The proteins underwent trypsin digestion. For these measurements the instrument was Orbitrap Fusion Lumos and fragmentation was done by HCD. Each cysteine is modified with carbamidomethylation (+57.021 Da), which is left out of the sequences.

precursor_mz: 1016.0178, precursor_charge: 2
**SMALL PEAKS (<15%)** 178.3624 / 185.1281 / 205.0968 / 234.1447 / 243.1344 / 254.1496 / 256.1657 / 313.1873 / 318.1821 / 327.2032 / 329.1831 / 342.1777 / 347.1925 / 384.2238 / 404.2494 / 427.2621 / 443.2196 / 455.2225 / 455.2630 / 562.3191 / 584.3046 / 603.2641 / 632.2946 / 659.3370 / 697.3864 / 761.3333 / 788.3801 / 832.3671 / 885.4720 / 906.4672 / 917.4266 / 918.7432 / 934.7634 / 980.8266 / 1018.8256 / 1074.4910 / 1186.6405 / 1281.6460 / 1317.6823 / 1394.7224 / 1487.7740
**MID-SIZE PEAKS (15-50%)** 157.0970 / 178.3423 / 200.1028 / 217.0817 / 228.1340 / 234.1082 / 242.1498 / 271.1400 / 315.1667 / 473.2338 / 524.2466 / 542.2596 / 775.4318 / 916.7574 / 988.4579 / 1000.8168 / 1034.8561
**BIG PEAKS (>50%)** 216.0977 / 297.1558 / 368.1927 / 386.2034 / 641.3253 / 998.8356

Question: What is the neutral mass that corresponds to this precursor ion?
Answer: Result 2030.021 Da; calc: (m/z − 1.00728) × 2.

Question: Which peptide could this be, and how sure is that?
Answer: [Carbamyl]-LASASSVEEALEIAQAALQS
Posterior probability: 0.90
Alternative assignments: none

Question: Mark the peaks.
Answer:
157.10	b1
185.13	int. AL
200.10	int. AQ
216.10	y2-H2O
217.08	y2-NH3
228.13	b2
234.11	y2
242.15	int. LQ
243.13	int. LE
256.17	int. AAL
271.14	int. AQA
297.16	b3-H2O
313.19	int. IAQ
315.17	b3
329.18	y3-H2O
342.18	int. AQAA
347.19	y3
368.19	b4-H2O
384.22	int. IAQA
386.20	b4
455.22	b5-H2O
473.23	b5
542.26	b6-H2O
641.33	b7-H2O
659.34	b7
788.38	b8
917.43	b9
988.46	b10

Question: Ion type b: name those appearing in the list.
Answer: b1, b2, b3, b4, b5, b7, b8, b9 and b10.